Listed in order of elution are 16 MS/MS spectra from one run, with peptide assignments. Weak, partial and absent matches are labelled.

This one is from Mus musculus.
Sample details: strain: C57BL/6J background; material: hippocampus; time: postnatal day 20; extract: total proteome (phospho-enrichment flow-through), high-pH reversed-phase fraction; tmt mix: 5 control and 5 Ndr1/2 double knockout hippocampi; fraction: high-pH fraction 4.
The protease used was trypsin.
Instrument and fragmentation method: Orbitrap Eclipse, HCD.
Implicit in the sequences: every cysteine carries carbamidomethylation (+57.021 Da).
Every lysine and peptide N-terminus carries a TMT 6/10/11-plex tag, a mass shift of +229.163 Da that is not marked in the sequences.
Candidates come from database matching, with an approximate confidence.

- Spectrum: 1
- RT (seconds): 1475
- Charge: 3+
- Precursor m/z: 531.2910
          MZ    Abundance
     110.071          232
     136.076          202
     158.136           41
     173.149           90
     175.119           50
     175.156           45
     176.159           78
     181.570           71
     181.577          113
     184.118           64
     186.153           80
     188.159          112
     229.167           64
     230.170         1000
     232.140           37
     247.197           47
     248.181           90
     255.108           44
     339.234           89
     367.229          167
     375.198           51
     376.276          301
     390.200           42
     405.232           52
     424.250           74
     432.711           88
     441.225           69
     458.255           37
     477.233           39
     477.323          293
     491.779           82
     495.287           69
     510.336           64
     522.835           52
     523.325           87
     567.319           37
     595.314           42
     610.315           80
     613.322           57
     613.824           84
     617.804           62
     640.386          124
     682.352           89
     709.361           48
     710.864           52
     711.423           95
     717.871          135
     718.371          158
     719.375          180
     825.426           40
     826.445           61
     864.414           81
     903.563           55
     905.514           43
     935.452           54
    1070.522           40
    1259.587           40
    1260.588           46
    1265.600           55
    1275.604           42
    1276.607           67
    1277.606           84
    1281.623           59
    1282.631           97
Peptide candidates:
1. HGADRDAYTK - secure, 99%
Formula: C63[13C]8H112N18[15N]2O21
Error: -0.5 ppm
Explained intensity: 55%
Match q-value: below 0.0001
Protein's organism: Mus musculus
Fragment assignments:
immonium H: 110.071
immonium Y: 136.076
b1^2+: 184.118
tag ion: 230.170
a1: 339.234
b1: 367.229
b5-17^2+: 375.198
y1: 376.276
b2: 424.250
b6-17^2+: 432.711
b6^2+: 441.225
y2: 477.323
y6^2+: 491.779
b3: 495.287
b4: 610.315
y9^2+: 613.322
y9^2+ isotope: 613.824
y3: 640.386
y4: 711.423
y5: 826.445
b6-17: 864.414
b7-17: 935.452

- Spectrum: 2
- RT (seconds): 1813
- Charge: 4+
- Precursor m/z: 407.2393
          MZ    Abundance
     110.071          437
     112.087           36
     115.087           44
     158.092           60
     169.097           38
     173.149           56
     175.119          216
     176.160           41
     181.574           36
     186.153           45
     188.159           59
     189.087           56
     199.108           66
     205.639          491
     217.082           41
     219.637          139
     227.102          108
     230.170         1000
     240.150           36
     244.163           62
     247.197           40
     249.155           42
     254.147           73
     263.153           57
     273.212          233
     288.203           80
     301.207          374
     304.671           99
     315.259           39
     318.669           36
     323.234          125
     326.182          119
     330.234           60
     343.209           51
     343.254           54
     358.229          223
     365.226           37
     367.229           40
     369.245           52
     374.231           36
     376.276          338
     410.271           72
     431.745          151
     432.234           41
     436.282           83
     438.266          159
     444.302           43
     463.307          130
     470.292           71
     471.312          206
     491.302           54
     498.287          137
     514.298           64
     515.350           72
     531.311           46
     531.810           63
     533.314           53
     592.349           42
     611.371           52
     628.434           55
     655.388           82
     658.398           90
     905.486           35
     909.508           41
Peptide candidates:
1. AHSETPEIRK - secure, 99%
Formula: C65[13C]8H122N18[15N]2O21
Error: -1.3 ppm
Explained intensity: 46%
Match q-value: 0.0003
Protein's organism: Mus musculus
Fragment assignments:
immonium H: 110.071
immonium R-17: 112.087
b2^2+: 219.637
tag ion: 230.170
b3-18^2+: 254.147
b3^2+: 263.153
a1: 273.212
b1: 301.207
b4-18^2+: 318.669
y3^2+: 323.234
y1: 376.276
a2: 410.271
y5^2+: 436.282
b2: 438.266
y2-17: 515.350
y3-17: 628.434

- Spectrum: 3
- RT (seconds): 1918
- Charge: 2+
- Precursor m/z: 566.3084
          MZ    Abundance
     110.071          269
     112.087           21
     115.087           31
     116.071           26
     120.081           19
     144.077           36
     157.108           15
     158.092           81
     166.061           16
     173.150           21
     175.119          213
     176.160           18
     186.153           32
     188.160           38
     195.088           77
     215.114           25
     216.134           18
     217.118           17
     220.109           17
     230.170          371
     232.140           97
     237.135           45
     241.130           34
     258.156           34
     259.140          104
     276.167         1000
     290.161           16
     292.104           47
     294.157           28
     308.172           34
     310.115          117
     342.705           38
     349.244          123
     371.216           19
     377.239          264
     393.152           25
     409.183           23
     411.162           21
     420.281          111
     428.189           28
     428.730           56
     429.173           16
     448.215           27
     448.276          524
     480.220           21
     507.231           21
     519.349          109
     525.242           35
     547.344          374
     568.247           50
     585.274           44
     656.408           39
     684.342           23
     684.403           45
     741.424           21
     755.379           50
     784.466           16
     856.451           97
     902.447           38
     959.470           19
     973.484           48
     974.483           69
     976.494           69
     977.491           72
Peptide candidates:
1. FAVHGDTR - secure, 99%
Formula: C47[13C]4H79N14[15N]O14
Error: -1.1 ppm
Explained intensity: 82%
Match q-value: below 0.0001
Protein's organism: Mus musculus
Fragment assignments:
immonium H: 110.071
immonium R-17: 112.087
immonium F: 120.081
y1-18: 157.108
y1-17: 158.092
y1: 175.119
internal HG: 195.088
tag ion: 230.170
internal VH: 237.135
y2-18: 258.156
y2-17: 259.140
y2: 276.167
internal VHG: 294.157
internal AVH: 308.172
internal HGD: 310.115
b4^2+: 342.705
a1: 349.244
b5^2+: 371.216
b1: 377.239
internal VHGD: 409.183
internal HGDT: 411.162
a2: 420.281
b6^2+: 428.730
y4: 448.215
b2: 448.276
a3: 519.349
b3: 547.344
y5-17: 568.247
y5: 585.274
a4: 656.408
y6: 684.342
b4: 684.403
b5: 741.424
y7: 755.379
b6: 856.451

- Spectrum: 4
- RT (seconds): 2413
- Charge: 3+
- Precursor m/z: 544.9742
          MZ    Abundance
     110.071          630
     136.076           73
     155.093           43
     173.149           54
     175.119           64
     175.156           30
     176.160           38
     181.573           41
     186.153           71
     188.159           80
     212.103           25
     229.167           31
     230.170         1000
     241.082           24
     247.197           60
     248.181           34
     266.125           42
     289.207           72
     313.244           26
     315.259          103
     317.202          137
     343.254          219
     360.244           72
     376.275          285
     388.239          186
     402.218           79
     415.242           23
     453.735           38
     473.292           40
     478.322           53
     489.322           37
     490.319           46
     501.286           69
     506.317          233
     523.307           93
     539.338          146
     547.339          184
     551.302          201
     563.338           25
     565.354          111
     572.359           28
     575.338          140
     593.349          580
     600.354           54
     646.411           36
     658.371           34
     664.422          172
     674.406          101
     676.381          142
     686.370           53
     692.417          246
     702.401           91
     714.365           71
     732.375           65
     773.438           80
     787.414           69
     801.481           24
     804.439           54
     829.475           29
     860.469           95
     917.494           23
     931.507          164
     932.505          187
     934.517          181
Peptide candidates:
1. LYSVHQEGNK - secure, 99%
Formula: C67[13C]8H119N17[15N]2O21
Error: -1.8 ppm
Explained intensity: 61%
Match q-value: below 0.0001
Fragment assignments:
immonium H: 110.071
immonium Y: 136.076
tag ion: 230.170
internal HQ: 266.125
a1: 315.259
b1: 343.254
y1: 376.275
b5^2+: 415.242
y2-17: 473.292
a2: 478.322
y2: 490.319
b2: 506.317
y3: 547.339
a3: 565.354
b3-18: 575.338
b3: 593.349
y4-18: 658.371
a4: 664.422
b4-18: 674.406
y4: 676.381
b4: 692.417
y5-17: 787.414
a5: 801.481
y5: 804.439
b5: 829.475

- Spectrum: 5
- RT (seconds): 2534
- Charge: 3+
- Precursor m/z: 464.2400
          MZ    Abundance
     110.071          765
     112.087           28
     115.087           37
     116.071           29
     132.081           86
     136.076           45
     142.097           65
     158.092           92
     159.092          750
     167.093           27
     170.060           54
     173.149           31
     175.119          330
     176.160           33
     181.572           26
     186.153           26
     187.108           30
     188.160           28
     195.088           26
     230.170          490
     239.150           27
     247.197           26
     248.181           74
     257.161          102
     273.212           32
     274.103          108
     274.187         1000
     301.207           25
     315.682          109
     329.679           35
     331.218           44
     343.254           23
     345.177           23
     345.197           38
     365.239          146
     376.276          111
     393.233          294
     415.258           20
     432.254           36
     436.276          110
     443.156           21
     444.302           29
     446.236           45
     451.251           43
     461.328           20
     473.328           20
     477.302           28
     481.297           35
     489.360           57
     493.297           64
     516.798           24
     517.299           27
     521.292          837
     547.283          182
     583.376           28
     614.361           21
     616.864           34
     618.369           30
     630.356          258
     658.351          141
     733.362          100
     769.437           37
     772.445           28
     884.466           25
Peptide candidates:
1. YAGHWTGDVR - secure, 99%
Formula: C60[13C]4H92N17[15N]O17
Error: -0.8 ppm
Explained intensity: 80%
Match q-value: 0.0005
Protein's organism: Mus musculus
Fragment assignments:
immonium H: 110.071
immonium R-17: 112.087
immonium Y: 136.076
y1-17: 158.092
immonium W: 159.092
internal GH-28: 167.093
y1: 175.119
internal GH: 195.088
tag ion: 230.170
y2-17: 257.161
internal TGD: 274.103
y2: 274.187
b4^2+: 329.679
a1: 365.239
b1: 393.233
a2: 436.276
y4: 446.236
a3: 493.297
b3: 521.292
y5: 547.283
a4: 630.356
b4: 658.351
y6: 733.362

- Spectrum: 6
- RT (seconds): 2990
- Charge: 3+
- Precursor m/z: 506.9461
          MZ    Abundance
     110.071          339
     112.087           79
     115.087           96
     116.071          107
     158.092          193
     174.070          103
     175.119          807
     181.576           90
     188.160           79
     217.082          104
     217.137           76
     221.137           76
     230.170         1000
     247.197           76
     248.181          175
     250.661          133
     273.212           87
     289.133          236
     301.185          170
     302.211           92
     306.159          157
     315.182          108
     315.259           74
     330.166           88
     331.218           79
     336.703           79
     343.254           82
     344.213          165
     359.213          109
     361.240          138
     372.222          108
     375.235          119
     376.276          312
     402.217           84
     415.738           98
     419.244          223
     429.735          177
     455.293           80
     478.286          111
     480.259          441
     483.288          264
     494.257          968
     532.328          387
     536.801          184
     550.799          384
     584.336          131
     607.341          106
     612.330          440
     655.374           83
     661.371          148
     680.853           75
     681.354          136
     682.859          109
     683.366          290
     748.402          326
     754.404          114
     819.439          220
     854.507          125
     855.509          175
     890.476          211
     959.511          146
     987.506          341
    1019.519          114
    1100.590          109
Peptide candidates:
1. NREAASELLMR - secure, 99%
Formula: C60[13C]4H112N19[15N]O20S
Error: -1.5 ppm
Explained intensity: 65%
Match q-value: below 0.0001
Protein's organism: Mus musculus
Fragment assignments:
immonium R-17: 112.087
y1-17: 158.092
y1: 175.119
internal SE: 217.082
tag ion: 230.170
b2^2+: 250.661
y2-17: 289.133
y2: 306.159
b3^2+: 315.182
internal SEL: 330.166
b1: 344.213
y3-17: 402.217
y3: 419.244
b6^2+: 429.735
b2-17: 483.288
b7^2+: 494.257
y4: 532.328
b8^2+: 550.799
b9^2+: 607.341
b3-17: 612.330
y5: 661.371
b4-17: 683.366
y6: 748.402
b5-17: 754.404
y7: 819.439
y8: 890.476
a7: 959.511
b7: 987.506
y9: 1019.519
b8: 1100.590

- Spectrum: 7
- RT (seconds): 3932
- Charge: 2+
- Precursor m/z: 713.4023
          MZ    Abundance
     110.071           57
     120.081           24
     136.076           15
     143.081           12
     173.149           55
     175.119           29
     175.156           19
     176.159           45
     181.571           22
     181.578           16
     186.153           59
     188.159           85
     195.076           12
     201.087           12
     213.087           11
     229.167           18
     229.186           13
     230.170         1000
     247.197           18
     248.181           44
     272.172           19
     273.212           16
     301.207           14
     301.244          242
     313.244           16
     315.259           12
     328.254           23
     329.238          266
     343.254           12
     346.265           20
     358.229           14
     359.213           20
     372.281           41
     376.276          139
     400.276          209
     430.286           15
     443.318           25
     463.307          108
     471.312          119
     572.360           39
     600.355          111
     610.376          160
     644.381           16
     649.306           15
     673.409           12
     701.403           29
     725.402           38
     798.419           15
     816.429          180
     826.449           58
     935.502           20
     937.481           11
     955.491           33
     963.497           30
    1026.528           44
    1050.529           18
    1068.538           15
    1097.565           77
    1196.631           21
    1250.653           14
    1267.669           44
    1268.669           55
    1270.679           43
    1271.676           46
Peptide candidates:
1. VAAETDFSK - secure, 99%
Formula: C58[13C]8H106N12[15N]2O20
Error: -1.2 ppm
Explained intensity: 76%
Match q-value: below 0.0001
Protein's organism: Mus musculus
Fragment assignments:
immonium F: 120.081
internal AA: 143.081
internal AE: 201.087
tag ion: 230.170
a1: 301.244
b1: 329.238
a2: 372.281
y1: 376.276
b2: 400.276
a3: 443.318
y2: 463.307
b3: 471.312
a4: 572.360
b4: 600.355
y3: 610.376
a5: 673.409
b5: 701.403
y4: 725.402
b6-18: 798.419
b6: 816.429
y5: 826.449
a7: 935.502
y6-18: 937.481
y6: 955.491
b7: 963.497
y7: 1026.528
b8: 1050.529
y8: 1097.565

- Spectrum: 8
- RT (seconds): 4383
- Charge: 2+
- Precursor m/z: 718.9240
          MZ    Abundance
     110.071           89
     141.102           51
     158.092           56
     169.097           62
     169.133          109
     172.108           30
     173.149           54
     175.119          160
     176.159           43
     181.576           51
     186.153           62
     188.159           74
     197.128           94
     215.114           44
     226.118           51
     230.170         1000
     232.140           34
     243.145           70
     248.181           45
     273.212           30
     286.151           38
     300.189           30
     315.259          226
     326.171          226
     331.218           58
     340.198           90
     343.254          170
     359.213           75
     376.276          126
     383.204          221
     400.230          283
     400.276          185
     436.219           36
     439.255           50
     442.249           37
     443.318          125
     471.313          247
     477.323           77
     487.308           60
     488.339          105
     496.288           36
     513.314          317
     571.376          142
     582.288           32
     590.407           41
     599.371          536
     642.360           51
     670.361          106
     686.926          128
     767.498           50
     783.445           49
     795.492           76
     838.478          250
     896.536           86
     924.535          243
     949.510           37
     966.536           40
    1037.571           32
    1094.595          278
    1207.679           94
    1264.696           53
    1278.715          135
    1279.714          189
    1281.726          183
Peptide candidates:
1. IGAQPVEIPAGR - secure, 99%
Formula: C61[13C]4H110N17[15N]O18
Error: -1.1 ppm
Explained intensity: 71%
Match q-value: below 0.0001
Fragment assignments:
internal PA-28: 141.102
y1-17: 158.092
internal PA: 169.097
internal PV-28: 169.133
y1: 175.119
internal PV: 197.128
y2-17: 215.114
internal QP: 226.118
tag ion: 230.170
y2: 232.140
y3-17: 286.151
a1: 315.259
internal PVE: 326.171
b1: 343.254
y4-17: 383.204
y4: 400.230
b2: 400.276
internal PVEI: 439.255
a3: 443.318
b3: 471.313
y5-17: 496.288
y5: 513.314
a4: 571.376
b4: 599.371
y6: 642.360
a6: 767.498
b6: 795.492
y8: 838.478
a7: 896.536
b7: 924.535
y9-17: 949.510
y9: 966.536
y10: 1037.571
y11: 1094.595

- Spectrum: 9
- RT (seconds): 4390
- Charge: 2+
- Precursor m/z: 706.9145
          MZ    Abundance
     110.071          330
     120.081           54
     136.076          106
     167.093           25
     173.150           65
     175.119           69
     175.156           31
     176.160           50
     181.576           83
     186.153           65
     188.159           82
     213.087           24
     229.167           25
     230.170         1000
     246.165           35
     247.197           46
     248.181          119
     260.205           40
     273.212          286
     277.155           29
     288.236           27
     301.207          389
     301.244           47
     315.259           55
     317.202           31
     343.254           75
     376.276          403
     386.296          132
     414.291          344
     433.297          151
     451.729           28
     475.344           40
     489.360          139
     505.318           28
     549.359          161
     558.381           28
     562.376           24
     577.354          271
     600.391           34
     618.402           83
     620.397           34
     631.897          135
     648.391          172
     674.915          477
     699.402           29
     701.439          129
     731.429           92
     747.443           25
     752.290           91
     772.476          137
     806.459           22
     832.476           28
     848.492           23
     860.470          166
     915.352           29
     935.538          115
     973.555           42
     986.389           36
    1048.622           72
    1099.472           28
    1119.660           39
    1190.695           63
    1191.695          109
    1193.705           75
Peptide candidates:
1. ALYAM(ox)EIK - secure, 99%
Formula: C59[13C]8H111N11[15N]2O17S
Error: -0.4 ppm
Explained intensity: 66%
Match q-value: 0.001
Protein's organism: Mus musculus
Fragment assignments:
immonium Y: 136.076
tag ion: 230.170
a1: 273.212
b1: 301.207
y1: 376.276
a2: 386.296
b2: 414.291
y2: 489.360
a3: 549.359
b3: 577.354
y3-18: 600.391
y3: 618.402
a4: 620.397
b4: 648.391
precursor-64^2+: 674.915
y4-64: 701.439
b5-64: 731.429
y5-64: 772.476
b6-64: 860.470
y6-64: 935.538
b7-64: 973.555
y7-64: 1048.622

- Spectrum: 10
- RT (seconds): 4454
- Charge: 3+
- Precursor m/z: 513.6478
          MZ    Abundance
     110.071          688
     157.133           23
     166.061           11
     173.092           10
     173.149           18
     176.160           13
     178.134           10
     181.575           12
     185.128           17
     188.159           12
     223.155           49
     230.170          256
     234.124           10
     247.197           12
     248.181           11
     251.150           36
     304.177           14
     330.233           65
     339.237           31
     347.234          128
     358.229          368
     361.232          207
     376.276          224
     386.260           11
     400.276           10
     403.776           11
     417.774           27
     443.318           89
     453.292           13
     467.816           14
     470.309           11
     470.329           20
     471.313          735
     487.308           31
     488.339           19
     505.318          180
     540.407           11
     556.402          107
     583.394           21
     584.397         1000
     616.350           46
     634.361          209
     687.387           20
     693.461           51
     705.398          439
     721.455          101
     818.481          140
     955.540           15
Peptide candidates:
1. QLLHLAEEK - secure, 99%
Formula: C64[13C]8H121N15[15N]2O19
Error: -1.2 ppm
Explained intensity: 92%
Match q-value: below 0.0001
Protein's organism: Mus musculus
Fragment assignments:
immonium H: 110.071
internal LA-28: 157.133
internal LA: 185.128
internal LH-28: 223.155
tag ion: 230.170
internal LH: 251.150
a1: 330.233
b1: 358.229
b4^2+: 361.232
y1: 376.276
b5^2+: 417.774
a2: 443.318
b6^2+: 453.292
b2: 471.313
y2-18: 487.308
y2: 505.318
a3: 556.402
b3: 584.397
y3-18: 616.350
y3: 634.361
y4-18: 687.387
a4: 693.461
y4: 705.398
b4: 721.455
y5: 818.481
y6: 955.540

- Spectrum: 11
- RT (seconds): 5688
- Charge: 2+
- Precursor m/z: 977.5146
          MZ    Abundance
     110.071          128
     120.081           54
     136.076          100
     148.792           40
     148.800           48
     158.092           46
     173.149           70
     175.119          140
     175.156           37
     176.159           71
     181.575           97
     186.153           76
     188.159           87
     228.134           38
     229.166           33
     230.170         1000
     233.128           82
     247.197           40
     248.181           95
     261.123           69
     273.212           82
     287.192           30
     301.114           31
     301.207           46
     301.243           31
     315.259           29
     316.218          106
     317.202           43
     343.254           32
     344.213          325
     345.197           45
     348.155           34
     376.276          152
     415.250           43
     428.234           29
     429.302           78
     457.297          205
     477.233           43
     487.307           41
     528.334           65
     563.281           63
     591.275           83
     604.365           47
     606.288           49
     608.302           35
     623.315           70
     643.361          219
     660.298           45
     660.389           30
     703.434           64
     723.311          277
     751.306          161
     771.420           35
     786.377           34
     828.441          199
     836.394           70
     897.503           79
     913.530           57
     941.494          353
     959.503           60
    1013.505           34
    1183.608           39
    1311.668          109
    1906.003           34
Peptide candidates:
1. NLADQGIINYPYSTR - secure, 99%
Formula: C84[13C]4H137N22[15N]O27
Error: -0.6 ppm
Explained intensity: 48%
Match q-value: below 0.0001
Protein's organism: Mus musculus
Fragment assignments:
immonium Y: 136.076
y1-17: 158.092
y1: 175.119
tag ion: 230.170
internal DQG: 301.114
a1: 316.218
b1: 344.213
internal PYS: 348.155
a2: 429.302
b2: 457.297
b3: 528.334
y5-17: 606.288
y5: 623.315
b4: 643.361
b5: 771.420
y6: 786.377
b6: 828.441
y8: 1013.505
y10: 1183.608
y11: 1311.668

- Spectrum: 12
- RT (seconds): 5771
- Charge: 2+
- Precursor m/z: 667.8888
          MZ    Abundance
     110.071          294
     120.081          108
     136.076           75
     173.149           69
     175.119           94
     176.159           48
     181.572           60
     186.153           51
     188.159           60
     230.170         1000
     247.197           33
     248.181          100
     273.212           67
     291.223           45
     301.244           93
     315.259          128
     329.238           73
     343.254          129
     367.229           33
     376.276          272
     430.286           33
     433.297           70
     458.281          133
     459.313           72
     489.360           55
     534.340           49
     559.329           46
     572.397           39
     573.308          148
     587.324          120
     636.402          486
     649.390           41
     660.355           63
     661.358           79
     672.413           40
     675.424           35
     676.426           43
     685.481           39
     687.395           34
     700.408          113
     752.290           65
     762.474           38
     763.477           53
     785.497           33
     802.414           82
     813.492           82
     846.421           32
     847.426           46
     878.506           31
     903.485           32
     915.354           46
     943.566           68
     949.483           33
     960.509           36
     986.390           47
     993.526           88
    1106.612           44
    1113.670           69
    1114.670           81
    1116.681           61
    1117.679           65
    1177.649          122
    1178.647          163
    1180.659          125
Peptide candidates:
1. LDDICLK - secure, 99%
Formula: C53[13C]8H105N11[15N]2O17S
Error: -3.8 ppm
Explained intensity: 33%
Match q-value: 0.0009
Protein's organism: Mus musculus
Fragment assignments:
tag ion: 230.170
a1: 315.259
b1: 343.254
y1: 376.276
a2: 430.286
b2: 458.281
y2: 489.360
b3: 573.308
y3: 649.390
y4: 762.474
b5: 846.421

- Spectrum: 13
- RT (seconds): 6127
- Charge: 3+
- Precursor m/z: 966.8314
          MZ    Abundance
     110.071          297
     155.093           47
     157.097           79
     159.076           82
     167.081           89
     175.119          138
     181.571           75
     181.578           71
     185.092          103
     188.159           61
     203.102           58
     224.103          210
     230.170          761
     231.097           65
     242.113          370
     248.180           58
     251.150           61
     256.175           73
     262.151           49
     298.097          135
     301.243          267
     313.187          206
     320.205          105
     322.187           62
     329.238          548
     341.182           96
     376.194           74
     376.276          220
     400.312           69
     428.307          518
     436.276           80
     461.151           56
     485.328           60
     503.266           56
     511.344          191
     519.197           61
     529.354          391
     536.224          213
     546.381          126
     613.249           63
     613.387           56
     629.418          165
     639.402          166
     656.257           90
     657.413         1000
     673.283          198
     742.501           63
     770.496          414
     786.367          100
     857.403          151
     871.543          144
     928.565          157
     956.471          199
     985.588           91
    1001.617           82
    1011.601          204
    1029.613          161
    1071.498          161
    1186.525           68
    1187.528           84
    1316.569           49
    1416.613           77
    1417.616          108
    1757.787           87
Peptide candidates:
1. VVTQLTGTLPSGVTEDDVALHCNSR - secure, 99%
Formula: C119[13C]4H205N34[15N]O43S
Error: -1.1 ppm
Explained intensity: 85%
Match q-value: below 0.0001
Protein's organism: Mus musculus
Fragment assignments:
immonium H: 110.071
internal GV: 157.097
internal TG: 159.076
internal PS-18: 167.081
y1: 175.119
internal PS: 185.092
internal TE-28: 203.102
internal PSG-18: 224.103
tag ion: 230.170
internal TE: 231.097
internal PSG: 242.113
internal LH: 251.150
y2: 262.151
internal HC: 298.097
a1: 301.243
internal ALH: 322.187
b1: 329.238
internal PSGV: 341.182
y3: 376.194
a2: 400.312
b2: 428.307
internal TEDD: 461.151
b3-18: 511.344
y4-17: 519.197
b3: 529.354
y4: 536.224
a4: 629.418
b4-18: 639.402
y5-17: 656.257
b4: 657.413
y5: 673.283
a5: 742.501
b5: 770.496
y6: 786.367
y7: 857.403
b6: 871.543
b7: 928.565
y8: 956.471
a8: 1001.617
b8-18: 1011.601
b8: 1029.613
y9: 1071.498
y10: 1186.525
y10 isotope: 1187.528
y12: 1416.613
y12 isotope: 1417.616

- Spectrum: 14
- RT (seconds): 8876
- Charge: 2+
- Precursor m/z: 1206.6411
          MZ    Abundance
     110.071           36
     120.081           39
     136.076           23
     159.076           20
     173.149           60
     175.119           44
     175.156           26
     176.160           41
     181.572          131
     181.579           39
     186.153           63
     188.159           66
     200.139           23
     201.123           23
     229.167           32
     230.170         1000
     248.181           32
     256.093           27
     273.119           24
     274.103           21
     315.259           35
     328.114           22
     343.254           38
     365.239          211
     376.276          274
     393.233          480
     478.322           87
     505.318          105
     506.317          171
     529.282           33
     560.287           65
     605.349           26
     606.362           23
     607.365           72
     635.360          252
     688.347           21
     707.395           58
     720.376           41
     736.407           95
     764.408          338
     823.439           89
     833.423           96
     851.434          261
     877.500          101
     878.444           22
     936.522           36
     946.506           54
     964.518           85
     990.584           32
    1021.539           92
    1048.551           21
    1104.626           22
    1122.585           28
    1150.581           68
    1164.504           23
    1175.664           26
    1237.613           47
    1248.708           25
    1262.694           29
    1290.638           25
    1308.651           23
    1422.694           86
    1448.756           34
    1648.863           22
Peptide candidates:
1. YIEESIGESANLLGAMEK - secure, 99%
Formula: C100[13C]8H176N22[15N]2O35S
Error: +0.7 ppm
Explained intensity: 82%
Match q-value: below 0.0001
Protein's organism: Mus musculus
Fragment assignments:
immonium Y: 136.076
internal SA: 159.076
internal SI: 201.123
tag ion: 230.170
internal GES-18: 256.093
internal SAN: 273.119
internal GES: 274.103
a1: 365.239
y1: 376.276
b1: 393.233
a2: 478.322
y2: 505.318
b2: 506.317
a3: 607.365
b3: 635.360
y4: 707.395
a4: 736.407
b4: 764.408
a5: 823.439
b5-18: 833.423
b5: 851.434
y6: 877.500
a6: 936.522
b6-18: 946.506
b6: 964.518
y7: 990.584
b7: 1021.539
y8: 1104.626
a8: 1122.585
b8: 1150.581
y9: 1175.664
b9: 1237.613
y10: 1262.694
b10-18: 1290.638
b10: 1308.651
b11: 1422.694
y12: 1448.756
b13: 1648.863

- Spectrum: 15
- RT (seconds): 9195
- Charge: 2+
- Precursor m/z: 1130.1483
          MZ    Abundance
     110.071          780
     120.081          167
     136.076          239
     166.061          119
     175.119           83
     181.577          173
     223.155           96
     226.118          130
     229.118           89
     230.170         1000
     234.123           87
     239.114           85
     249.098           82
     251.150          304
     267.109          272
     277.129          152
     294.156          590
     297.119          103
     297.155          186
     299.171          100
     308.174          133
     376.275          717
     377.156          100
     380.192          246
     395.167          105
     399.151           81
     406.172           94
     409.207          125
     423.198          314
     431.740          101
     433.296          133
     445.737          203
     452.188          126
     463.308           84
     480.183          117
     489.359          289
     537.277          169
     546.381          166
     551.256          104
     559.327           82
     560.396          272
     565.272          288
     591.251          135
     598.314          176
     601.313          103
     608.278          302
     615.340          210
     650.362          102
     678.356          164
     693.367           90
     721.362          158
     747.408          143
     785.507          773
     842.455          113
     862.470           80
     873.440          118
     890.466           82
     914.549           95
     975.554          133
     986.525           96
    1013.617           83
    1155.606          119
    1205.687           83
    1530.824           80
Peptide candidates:
1. GGEGALQVLPPLVDVIPEAR - uncertain, 60%
2. other - uncertain, 40%
Fragment assignments:
y1: 175.119
tag ion: 230.170
b5: 601.313
b7: 842.455
y11: 1205.687

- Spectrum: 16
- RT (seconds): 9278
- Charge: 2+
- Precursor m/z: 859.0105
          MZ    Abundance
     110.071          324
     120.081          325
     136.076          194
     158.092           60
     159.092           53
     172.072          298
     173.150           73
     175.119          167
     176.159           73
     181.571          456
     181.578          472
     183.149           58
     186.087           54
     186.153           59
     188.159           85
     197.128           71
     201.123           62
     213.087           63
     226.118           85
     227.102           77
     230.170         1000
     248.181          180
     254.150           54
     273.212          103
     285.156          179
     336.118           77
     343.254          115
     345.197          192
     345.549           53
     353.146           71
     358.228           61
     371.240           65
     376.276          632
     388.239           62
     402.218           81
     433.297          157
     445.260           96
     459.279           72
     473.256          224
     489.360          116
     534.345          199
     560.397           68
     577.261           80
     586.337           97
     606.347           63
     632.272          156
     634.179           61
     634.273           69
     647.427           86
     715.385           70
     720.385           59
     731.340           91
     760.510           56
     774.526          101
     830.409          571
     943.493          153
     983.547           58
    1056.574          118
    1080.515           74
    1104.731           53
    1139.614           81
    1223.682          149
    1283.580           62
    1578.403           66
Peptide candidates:
1. DGAIEDIITALK - secure, 99%
Formula: C71[13C]8H135N15[15N]2O24
Error: -0.6 ppm
Explained intensity: 39%
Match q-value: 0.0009
Protein's organism: Mus musculus
Fragment assignments:
tag ion: 230.170
b1: 345.197
y1: 376.276
b2: 402.218
a3: 445.260
b3: 473.256
y2: 489.360
y3: 560.397
b4: 586.337
b5: 715.385
y5: 774.526
b6: 830.409
b7: 943.493
b8: 1056.574
b9-18: 1139.614